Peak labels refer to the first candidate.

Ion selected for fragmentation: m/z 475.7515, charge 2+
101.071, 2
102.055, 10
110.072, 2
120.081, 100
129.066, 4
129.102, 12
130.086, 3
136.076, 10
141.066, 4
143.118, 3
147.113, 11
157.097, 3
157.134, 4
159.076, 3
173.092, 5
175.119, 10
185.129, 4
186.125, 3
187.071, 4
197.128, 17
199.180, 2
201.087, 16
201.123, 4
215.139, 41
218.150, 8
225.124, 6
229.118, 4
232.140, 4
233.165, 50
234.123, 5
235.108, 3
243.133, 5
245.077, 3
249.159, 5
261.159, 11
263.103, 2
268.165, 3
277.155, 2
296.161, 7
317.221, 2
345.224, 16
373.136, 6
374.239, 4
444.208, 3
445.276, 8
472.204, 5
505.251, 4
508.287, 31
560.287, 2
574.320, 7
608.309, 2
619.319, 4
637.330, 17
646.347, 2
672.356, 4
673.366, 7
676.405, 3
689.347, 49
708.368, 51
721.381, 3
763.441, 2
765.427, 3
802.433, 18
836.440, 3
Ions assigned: a1 at 102.055 | immonium Y at 136.076 | y1 at 175.119 | a2 at 215.139 | b2-H2O at 225.124 | b2 at 243.133 | b3-H2O at 296.161 | y3 at 345.224 | y4 at 508.287 | y5-H2O at 619.319 | y5 at 637.330 | y6 at 708.368
Peptide call: EIAEYGLR
Probability correct: 95%
Not ruled out: none close
Mods: none | Mass error: +1.6 ppm | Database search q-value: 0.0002 | Residues whose order the peaks leave open: E1-I2, G6-L7
Probable co-eluting peptide: FLDEAGVAK (2+), giving y1 at 147.113 | y2 at 218.150 | b2 at 261.159 | y3 at 317.221 | y4 at 374.239 | y5 at 445.276 | y6 at 574.320 | y7 at 689.347 | y8 at 802.433

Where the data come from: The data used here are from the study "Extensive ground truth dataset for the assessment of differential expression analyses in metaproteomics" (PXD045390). Enzyme used for proteolysis: trypsin. Acquired on Orbitrap Exploris 480 with HCD.